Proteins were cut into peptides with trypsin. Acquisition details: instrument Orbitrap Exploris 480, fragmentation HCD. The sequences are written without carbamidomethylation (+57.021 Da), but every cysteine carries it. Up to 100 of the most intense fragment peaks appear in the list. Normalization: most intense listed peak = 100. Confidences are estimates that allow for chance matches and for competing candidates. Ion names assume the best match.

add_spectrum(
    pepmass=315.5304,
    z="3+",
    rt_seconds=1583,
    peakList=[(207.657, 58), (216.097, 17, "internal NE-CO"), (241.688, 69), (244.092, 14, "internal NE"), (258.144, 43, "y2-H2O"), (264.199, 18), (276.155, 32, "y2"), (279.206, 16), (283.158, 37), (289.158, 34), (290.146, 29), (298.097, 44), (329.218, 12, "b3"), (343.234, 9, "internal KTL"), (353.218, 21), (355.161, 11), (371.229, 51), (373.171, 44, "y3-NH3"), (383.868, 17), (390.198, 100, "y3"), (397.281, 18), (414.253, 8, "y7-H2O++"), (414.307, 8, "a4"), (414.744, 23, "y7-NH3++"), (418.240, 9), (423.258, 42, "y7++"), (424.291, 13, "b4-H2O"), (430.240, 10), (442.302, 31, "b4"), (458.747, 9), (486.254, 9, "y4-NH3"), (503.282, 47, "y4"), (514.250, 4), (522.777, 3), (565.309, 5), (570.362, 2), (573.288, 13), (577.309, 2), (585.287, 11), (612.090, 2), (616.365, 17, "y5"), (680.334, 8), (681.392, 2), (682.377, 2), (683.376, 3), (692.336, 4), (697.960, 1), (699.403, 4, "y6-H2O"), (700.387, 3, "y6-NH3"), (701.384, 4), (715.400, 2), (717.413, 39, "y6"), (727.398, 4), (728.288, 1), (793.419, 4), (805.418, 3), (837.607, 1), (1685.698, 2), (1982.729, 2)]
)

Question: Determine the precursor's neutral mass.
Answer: In daltons, 943.569, from (m/z − 1.00728) × 3.

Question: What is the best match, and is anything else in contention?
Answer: VKTLLNEK
Confidence: high
Not ruled out: none

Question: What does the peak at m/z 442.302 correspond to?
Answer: The ion b4 gives the peak at m/z 442.302; it corresponds to the first 4 residues (VKTL), charge 1+.

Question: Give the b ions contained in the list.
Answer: b3 and b4.

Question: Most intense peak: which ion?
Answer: The peak at m/z 390.198 comes from y3, that is, the last 3 residues (NEK), charge 1+.